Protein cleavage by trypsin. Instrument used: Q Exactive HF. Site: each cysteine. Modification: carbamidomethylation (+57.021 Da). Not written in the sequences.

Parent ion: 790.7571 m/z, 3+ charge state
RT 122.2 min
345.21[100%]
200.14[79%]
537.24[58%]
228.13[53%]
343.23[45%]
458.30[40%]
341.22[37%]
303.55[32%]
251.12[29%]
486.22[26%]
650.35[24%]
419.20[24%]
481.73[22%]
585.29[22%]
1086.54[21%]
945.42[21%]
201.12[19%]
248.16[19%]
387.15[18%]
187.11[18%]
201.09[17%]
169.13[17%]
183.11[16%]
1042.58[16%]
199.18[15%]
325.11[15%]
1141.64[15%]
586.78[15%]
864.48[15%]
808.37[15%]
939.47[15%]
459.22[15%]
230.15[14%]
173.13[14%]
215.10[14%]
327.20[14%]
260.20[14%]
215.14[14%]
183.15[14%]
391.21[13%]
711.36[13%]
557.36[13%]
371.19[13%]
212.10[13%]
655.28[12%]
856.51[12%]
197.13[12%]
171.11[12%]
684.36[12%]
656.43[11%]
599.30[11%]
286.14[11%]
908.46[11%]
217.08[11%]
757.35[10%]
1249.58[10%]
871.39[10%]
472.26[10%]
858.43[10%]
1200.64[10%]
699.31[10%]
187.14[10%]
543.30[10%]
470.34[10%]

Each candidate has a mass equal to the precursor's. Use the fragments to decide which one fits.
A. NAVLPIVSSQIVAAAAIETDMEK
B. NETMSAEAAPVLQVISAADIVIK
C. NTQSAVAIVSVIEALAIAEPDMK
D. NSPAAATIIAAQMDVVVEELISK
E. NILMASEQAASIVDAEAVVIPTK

(E)
b and y ions matched: 0 for A, 1 for B, 0 for C, 0 for D and 12 for E.

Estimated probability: 99%
What each peak is:
200.14 a2
228.13 b2
230.15 y2-H2O
248.16 y2
286.14 int. VDA
327.20 y3-H2O
341.22 b3
345.21 y3
371.19 int. AEAV
387.15 int. DAEA
458.30 y4
472.26 b4
543.30 b5
557.36 y5
656.43 y6
856.51 y8
1042.58 y10
1141.64 y11